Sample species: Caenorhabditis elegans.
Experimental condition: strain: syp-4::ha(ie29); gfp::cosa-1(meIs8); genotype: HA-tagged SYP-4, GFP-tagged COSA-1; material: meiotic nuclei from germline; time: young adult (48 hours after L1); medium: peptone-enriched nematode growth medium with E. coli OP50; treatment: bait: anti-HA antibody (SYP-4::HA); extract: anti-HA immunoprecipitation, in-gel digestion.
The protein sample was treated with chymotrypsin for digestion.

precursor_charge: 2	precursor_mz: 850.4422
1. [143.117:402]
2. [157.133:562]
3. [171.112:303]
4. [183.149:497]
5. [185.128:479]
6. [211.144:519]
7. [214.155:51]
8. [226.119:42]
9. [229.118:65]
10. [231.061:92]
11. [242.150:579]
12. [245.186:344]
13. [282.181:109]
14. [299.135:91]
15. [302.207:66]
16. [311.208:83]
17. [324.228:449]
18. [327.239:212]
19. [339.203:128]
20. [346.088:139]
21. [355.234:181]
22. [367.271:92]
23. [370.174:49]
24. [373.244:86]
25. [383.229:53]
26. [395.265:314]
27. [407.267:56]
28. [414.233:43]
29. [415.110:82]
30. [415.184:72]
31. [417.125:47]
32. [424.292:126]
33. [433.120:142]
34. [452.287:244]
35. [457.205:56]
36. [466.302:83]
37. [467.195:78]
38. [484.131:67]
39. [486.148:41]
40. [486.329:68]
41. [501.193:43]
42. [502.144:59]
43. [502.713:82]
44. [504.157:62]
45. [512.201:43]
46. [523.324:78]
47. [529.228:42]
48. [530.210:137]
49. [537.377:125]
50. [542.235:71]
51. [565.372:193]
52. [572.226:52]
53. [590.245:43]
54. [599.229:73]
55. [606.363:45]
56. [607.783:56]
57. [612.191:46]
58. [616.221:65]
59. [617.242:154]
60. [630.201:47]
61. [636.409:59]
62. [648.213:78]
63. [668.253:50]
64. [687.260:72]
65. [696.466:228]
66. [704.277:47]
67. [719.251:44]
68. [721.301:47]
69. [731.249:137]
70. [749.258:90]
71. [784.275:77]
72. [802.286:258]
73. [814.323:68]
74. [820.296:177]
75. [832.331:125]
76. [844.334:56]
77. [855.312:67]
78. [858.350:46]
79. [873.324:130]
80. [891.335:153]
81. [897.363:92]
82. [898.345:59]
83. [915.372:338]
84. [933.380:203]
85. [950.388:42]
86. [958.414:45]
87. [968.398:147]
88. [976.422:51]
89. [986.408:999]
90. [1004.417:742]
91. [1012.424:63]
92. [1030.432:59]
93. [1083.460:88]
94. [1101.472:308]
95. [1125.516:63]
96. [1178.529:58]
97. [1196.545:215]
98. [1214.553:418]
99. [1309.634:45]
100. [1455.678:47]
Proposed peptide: AIDDDSSQTAPILAGLL
Conf.: very strong
Not ruled out: n/a
PTMs: none
Formula: C73H122N18O28
Monoisotopic mass: 1698.8676 Da
Bond coverage: 13 of 16
Source protein: Electron transfer flavoprotein subunit beta (etfb-1, Q9TXI4)
Residues: 123-139
Termini: one end was not made by the enzyme
Ion assignments: 143.117 -> GL-28 internal, 157.133 -> a2, 171.112 -> GL internal, 183.149 -> PI-28 internal, 185.128 -> b2, 211.144 -> PI internal, 229.118 -> ID internal, 231.061 -> DD internal, 242.150 -> LAG internal, 245.186 -> y2, 282.181 -> API internal, 302.207 -> y3, 324.228 -> PIL internal, 346.088 -> DDD internal, 355.234 -> y4-18, 373.244 -> y4, 383.229 -> TAPI internal, 395.265 -> APIL internal, 415.184 -> b4, 433.120 -> DDDS internal, 452.287 -> PILAG internal, 486.329 -> y5, 512.201 -> b5-18, 530.210 -> b5, 565.372 -> PILAGL internal, 599.229 -> b6-18, 617.242 -> b6, 696.466 -> y7, 704.277 -> b7, 814.323 -> b8-18, 832.331 -> b8, 915.372 -> b9-18, 933.380 -> b9, 976.422 -> a10, 986.408 -> b10-18, 1004.417 -> b10, 1083.460 -> b11-18, 1101.472 -> b11, 1196.545 -> b12-18, 1214.553 -> b12, 1309.634 -> b13-18